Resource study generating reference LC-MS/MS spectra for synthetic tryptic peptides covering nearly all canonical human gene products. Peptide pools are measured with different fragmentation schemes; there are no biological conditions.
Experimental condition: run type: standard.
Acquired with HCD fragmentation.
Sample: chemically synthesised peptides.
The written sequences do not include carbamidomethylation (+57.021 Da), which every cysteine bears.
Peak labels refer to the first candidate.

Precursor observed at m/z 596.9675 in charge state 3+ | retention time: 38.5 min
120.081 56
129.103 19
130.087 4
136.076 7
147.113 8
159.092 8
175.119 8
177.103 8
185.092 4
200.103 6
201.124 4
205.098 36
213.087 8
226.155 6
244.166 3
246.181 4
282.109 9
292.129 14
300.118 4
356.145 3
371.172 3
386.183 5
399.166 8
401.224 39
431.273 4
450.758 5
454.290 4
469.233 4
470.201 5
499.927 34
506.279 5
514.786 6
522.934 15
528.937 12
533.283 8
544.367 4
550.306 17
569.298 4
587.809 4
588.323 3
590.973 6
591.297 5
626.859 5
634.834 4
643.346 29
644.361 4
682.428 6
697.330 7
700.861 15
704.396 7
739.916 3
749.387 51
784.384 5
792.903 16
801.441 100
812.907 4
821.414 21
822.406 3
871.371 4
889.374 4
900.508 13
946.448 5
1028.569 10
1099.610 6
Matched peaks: y1 175.119, y3 431.273, y6 801.441, y6(2+) 401.224, y7 900.508, y7(2+) 450.758, y8 1028.569, y8(2+) 514.786, y9 1099.610, y9(2+) 550.306, y10(2+) 643.346, y11(2+) 700.861, y12(2+) 749.387, y12(3+) 499.927, y13(2+) 792.903, y13(3+) 528.937, y14(2+) 821.414, b2 205.098, b3 292.129, y8-17(2+) 506.279, y10-17(2+) 634.834, y13-17(2+) 784.384, y14-17(2+) 812.907, b4-18 371.172, b8-18 871.371, a2 177.103, prec-17(3+) 591.297, int. SP 185.092, int. AQ 200.103, int. PD 213.087, int. SPD-18 282.109, int. SPD 300.118, int. WAQ 386.183, int. PDW 399.166, int. PDWA 470.201, int. PDWAQV 697.330, F immonium 120.081, W immonium 159.092
First choice: FGSPDWAQVPCLQKR
Confidence: almost certain
Mods: only the fixed ones
Precursor error: +1.6 ppm
Explained intensity: 80%
Bonds covered: 11 of 14
Precursor neutral mass: 1787.881 Da
Order taken from the database: P10-L12, Q13-K14